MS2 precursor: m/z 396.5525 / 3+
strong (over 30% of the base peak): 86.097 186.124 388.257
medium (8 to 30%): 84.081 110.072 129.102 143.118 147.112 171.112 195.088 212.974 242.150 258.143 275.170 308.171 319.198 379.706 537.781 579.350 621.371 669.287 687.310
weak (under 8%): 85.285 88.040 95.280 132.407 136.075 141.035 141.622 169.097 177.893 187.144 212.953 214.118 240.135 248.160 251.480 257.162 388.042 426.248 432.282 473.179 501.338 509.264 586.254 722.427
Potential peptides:
  LGHYDTLIQK: firm, 99%
Elemental formula: C54H86N14O16 | Precursor error: +0.9 ppm | Backbone bonds with an ion: 8 of 9 | Protein: Protein S100-A9 (S100A9, P28783) | Residues: 26-35 | Species: Bos taurus | Observed mass: 1186.636 Da | Residues whose order the peaks leave open: Y4-D5
Fragment annotation: 84.081: immonium K-NH3, 86.097: immonium L/I, 88.040: immonium D, 110.072: immonium H, 129.102: y1-H2O, 136.075: immonium Y, 143.118: a2, 147.112: y1, 171.112: b2, 195.088: internal-GH, 242.150: internal-IQ, 257.162: y2-H2O, 258.143: y2-NH3, 275.170: y2, 308.171: b3, 388.257: y3, 473.179: internal-GHYD, 501.338: y4, 509.264: y8²⁺, 537.781: y9²⁺, 586.254: b5, 687.310: b6

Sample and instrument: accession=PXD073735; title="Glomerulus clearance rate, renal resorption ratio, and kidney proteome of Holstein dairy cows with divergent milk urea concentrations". The sample analysed here came from Bos taurus. Sample conditions: strain: German Holstein; material: kidney cortex and medulla; medium: total mixed ration, 15% crude protein. The proteins had been digested by trypsin. Spectrometer: Q Exactive HF.